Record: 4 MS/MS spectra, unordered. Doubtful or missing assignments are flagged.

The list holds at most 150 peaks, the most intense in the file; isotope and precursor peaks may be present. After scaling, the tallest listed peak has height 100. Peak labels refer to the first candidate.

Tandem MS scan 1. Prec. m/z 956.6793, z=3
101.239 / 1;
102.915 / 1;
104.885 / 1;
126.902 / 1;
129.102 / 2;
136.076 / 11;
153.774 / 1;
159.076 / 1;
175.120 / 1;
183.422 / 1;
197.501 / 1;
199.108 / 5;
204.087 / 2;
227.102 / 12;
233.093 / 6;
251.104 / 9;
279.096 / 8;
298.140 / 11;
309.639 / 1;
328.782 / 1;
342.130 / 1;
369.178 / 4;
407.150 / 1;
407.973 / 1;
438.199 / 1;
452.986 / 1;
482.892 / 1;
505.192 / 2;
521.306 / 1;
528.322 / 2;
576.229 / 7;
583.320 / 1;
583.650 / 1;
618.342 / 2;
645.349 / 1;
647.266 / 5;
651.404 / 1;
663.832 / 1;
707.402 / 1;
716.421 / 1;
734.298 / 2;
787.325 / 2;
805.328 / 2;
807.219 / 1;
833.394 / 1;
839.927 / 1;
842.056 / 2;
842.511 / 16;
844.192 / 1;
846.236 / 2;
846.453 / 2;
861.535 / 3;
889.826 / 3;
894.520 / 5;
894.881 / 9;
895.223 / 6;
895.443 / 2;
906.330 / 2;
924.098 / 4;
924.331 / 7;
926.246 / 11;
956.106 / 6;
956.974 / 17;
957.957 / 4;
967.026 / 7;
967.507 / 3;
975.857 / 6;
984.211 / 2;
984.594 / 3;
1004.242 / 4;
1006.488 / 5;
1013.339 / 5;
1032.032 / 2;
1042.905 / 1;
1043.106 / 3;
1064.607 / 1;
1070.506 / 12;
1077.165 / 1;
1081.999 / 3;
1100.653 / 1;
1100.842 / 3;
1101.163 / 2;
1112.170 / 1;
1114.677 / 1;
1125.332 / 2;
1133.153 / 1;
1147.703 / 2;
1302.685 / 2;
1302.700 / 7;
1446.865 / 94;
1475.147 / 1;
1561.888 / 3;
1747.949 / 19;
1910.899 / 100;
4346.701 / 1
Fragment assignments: none made
Best candidate: none found

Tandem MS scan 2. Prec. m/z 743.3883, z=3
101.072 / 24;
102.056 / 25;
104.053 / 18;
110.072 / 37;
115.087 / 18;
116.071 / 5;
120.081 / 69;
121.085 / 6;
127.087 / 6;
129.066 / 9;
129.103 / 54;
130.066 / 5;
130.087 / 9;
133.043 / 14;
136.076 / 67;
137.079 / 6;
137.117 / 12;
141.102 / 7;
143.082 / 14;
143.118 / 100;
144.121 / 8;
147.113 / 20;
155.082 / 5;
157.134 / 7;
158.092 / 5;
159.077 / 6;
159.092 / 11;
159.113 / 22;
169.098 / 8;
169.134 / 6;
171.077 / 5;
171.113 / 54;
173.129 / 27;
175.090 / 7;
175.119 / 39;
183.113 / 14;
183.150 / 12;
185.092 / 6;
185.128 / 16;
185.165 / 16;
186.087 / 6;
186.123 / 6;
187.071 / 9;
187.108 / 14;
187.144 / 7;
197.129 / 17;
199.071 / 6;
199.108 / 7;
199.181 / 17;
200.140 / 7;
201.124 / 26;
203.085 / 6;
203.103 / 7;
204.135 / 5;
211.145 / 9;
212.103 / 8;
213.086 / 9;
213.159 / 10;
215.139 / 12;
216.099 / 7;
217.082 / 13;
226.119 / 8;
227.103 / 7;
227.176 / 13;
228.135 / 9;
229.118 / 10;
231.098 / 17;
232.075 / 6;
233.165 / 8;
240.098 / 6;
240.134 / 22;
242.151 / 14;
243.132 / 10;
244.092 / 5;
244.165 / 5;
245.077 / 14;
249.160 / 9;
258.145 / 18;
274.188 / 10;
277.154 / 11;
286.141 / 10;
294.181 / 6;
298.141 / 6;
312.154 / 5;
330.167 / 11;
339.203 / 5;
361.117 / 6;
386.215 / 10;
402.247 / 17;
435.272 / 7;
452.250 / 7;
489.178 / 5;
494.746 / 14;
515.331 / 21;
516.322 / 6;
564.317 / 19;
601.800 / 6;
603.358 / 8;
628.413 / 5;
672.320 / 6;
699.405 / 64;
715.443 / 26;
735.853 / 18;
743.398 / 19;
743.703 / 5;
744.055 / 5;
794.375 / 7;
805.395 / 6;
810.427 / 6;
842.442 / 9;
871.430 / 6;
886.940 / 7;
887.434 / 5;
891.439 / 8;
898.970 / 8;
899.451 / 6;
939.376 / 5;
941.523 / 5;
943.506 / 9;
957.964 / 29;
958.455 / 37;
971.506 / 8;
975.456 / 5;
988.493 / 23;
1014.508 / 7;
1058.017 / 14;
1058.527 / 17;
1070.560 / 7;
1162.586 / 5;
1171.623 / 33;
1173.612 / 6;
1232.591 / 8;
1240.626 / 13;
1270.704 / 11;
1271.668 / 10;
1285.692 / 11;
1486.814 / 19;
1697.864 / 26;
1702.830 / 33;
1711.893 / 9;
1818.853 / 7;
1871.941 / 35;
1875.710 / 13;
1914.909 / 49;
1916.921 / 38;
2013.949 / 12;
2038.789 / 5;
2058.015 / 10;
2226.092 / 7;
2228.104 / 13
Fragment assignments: y1 = 147.11, y6 = 699.41, y8 = 941.52, y9 = 1070.56, y10 = 1171.62, y11 = 1270.70, y15 = 1711.89, y16 = 1871.94, y18 = 2058.02, b2 = 171.11, b3 = 258.15, b9 = 958.46, y1-H2O = 129.10, y1-NH3 = 130.09, y2-NH3^2 = 116.07, y7-H2O = 810.43, b3-H2O = 240.13, b4-H2O = 339.20, a2 = 143.12, int. VTE-H2O = 312.15, int. VTE = 330.17, int. C[Carbamidomethyl]AE = 361.12, int. PPEK = 452.25, int. C[Carbamidomethyl]AEQ = 489.18, immonium Q = 101.07, immonium E = 102.06, immonium C(cam) = 133.04, a2+i = 144.12
Best candidate: GISVC[Carbamidomethyl]AEQIVTEIEPPEKTK (0.90)
PTMs: carbamidomethylation on C5
Precursor error: +1.1 ppm
Source protein: HEAT repeat-containing protein 1 (HEATR1, A0A8V0Y8Z0)
Stretches of unproven order: G1-I2, A6-I9, I13-E14, P15-T19

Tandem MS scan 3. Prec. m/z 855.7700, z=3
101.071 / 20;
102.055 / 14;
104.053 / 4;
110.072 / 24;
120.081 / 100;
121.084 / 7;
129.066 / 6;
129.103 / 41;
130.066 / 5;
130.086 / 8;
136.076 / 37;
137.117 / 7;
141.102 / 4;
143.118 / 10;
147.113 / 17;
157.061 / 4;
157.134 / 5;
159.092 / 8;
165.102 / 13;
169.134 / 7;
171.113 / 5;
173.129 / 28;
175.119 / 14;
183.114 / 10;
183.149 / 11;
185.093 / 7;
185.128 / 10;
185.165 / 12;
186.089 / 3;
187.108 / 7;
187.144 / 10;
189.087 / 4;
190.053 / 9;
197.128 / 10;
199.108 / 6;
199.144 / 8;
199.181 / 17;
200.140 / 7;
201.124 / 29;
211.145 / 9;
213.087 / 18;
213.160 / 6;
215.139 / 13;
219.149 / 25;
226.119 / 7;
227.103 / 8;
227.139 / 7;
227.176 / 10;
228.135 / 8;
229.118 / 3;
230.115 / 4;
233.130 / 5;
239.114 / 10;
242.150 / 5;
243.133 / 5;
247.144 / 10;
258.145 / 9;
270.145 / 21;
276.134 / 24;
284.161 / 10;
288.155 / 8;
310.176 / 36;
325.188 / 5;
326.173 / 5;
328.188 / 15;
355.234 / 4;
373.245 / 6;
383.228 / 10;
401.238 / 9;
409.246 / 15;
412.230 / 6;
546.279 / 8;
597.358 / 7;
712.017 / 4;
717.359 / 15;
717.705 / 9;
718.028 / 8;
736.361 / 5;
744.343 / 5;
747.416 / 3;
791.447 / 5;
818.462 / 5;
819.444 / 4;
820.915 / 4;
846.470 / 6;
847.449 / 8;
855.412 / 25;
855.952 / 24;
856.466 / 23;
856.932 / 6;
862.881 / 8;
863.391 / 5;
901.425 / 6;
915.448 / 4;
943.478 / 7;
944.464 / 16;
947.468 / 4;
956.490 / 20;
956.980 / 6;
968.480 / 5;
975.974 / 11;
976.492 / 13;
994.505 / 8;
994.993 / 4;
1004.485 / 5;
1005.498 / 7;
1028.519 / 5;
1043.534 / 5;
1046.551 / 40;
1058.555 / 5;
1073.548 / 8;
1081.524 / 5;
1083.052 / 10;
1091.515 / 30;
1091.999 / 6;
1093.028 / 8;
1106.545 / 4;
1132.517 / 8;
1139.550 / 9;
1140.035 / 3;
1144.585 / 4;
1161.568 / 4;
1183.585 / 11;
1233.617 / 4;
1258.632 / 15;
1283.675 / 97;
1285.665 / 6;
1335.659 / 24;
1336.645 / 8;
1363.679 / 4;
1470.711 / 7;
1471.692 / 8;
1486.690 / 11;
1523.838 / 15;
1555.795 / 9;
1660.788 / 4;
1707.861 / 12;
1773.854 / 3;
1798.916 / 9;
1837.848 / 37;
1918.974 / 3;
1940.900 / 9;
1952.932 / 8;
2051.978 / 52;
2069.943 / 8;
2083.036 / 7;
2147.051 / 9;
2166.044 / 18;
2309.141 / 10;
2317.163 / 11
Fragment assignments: y1 = 147.11, y3 = 412.23, y6 = 744.34, y8 = 994.51, y9^2 = 546.28, y11 = 1335.66, y14^2 = 862.88, y15 = 1837.85, y16^2 = 975.97, y17 = 2051.98, y18^2 = 1083.05, b2 = 201.12, b3 = 288.16, b4 = 401.24, y1-H2O = 129.10, y1-NH3 = 130.09, y2-NH3 = 258.15, y15-CH4SO = 1773.85, y18-H2O = 2147.05, b2-H2O = 183.11, b3-H2O = 270.15, b4-H2O = 383.23, b6-H2O = 597.36, a2 = 173.13, a4 = 373.25, immonium Q = 101.07, immonium M = 104.05, immonium H = 110.07, immonium F = 120.08, immonium F+i = 121.08
Best candidate: LSSLLTILNC[Carbamidomethyl]DPFPLHANM[Oxidation]HQK (0.98)
PTMs: carbamidomethylation on C10 and oxidation on M19
Precursor error: +0.1 ppm
Source protein: ATP-dependent RNA helicase (DDX24, A0A8V0Z289)
Stretches of unproven order: L1-S2, N9-D11, P12-F13, L15-H16, A17-M19, H20-Q21

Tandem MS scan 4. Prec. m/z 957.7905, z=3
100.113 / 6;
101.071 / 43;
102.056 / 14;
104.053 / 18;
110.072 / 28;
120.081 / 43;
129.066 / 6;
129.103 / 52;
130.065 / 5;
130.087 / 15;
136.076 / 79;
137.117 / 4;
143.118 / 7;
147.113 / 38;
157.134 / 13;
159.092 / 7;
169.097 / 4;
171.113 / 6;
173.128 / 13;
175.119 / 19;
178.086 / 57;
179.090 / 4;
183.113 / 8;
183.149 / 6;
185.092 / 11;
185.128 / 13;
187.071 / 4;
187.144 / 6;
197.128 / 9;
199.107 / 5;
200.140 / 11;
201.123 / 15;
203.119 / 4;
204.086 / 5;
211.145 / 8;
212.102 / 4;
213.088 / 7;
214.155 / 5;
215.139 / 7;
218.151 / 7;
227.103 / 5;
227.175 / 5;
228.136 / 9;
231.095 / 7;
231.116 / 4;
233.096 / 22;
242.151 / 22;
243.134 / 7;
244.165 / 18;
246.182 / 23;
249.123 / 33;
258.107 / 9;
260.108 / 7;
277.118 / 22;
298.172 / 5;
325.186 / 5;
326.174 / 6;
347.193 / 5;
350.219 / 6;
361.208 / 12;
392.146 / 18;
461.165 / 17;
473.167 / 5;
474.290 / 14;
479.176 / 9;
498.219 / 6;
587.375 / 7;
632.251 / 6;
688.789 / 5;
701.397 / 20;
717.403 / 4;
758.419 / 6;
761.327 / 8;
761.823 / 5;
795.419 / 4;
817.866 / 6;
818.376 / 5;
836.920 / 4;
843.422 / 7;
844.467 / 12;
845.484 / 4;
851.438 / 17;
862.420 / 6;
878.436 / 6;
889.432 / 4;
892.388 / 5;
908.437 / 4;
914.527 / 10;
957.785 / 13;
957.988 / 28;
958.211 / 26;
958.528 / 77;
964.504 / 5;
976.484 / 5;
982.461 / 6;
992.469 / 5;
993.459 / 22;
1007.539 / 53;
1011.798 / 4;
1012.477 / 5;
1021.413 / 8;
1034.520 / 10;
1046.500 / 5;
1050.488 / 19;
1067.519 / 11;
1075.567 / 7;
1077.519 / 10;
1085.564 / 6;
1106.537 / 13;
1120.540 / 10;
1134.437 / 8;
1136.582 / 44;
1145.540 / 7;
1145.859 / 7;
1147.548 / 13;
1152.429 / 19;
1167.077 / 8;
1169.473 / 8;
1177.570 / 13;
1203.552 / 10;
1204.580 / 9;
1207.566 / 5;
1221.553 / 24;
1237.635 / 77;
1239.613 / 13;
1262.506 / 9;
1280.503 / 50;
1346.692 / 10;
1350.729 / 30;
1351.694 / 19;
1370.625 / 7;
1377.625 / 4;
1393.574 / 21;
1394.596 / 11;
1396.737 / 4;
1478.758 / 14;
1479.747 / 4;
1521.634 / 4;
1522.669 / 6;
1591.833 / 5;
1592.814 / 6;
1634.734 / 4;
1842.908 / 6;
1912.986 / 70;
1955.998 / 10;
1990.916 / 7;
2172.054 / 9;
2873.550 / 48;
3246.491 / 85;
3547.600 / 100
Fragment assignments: y1 = 147.11, y2 = 246.18, y3 = 361.21, y4 = 474.29, y5 = 587.38, y7 = 844.47, y8 = 1007.54, y9 = 1136.58, y10 = 1237.64, y11 = 1350.73, y12 = 1478.76, y13 = 1591.83, b8 = 1021.41, b9 = 1152.43, b10 = 1280.50, b11 = 1393.57, b12 = 1521.63, b12^2 = 761.33, b13 = 1634.73, b13^2 = 817.87, y1-H2O = 129.10, y1-NH3 = 130.09, b4-H2O = 473.17, b9-H2O = 1134.44, b10-H2O = 1262.51, b10-NH3^2 = 632.25, b11-NH3^2 = 688.79, a1 = 102.06, a2 = 233.10, precursor^3 = 957.79, immonium Q = 101.07, immonium M = 104.05, immonium Y = 136.08, b12^2+i = 761.82
Best candidate: EMTEMRDQMQLQLTEYQELLDVK (0.98)
PTMs: none
Precursor error: -0.1 ppm
Source protein: Lamin-B2 (LMNB2, P14732)
Stretches of unproven order: E1-Q8, Q17-E18

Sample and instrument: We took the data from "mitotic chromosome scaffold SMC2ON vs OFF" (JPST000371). Biological source: Gallus gallus. Proteolytic enzyme: trypsin. Which instrument? LTQ Orbitrap Velos.